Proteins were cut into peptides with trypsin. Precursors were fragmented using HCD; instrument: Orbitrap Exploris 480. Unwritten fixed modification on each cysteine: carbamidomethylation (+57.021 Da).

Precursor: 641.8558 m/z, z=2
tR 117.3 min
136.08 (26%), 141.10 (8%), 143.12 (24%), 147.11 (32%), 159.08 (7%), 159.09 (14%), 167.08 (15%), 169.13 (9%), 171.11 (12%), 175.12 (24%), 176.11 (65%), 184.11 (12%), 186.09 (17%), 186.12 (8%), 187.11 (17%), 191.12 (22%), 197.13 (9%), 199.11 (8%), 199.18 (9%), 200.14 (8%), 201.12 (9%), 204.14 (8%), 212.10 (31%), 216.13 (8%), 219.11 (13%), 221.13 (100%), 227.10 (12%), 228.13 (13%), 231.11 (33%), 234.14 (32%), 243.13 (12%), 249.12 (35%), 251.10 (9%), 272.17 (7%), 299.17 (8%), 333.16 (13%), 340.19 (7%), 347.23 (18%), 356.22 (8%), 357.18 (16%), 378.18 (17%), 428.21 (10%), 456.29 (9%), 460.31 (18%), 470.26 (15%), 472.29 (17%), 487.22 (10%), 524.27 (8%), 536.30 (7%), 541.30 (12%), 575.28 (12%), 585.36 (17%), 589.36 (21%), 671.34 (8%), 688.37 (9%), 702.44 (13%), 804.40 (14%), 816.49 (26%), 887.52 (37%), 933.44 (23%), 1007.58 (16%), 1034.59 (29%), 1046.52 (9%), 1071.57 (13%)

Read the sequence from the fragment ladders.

Neutral mass 1281.697 Da (precursor m/z 641.8558, 2+).

y ladder, starting at 19.018 for water plus a proton, read from the C-terminus:
y1 147.11: +128.09 = K
y2 234.14: +87.03 = S
y3 347.23: +113.09 = L/I
y4 460.31: +113.08 = L/I
y5 589.36: +129.05 = E
y6 702.44: +113.08 = L/I
y7 816.49: +114.05 = N
y8 887.52: +71.03 = A
y9 1034.59: +147.07 = F
Between the last y ion and the whole peptide (MH+): 248.11 = maybe F + T; order not shown

That gives (248.11 Da)FANLELLSK; these steps do not settle the rest. L stands for leucine or isoleucine, which have the same mass.

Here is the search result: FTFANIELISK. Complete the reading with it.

248.11: FT, 248.116 by calculation
Calculated mass 1281.697 Da; observed 1281.697 Da.

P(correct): 99%
Annotated peaks:
147.11 → y1
234.14 → y2
347.23 → y3
460.31 → y4
589.36 → y5
702.44 → y6
816.49 → y7
887.52 → y8
1034.59 → y9
249.12 → b2
216.13 → y2-H2O
231.11 → b2-H2O
378.18 → b3-H2O
221.13 → a2
299.17 → int(ANI)
333.16 → int(FAN)
356.22 → int(IEL)
357.18 → int(NIE)
470.26 → int(NIEL)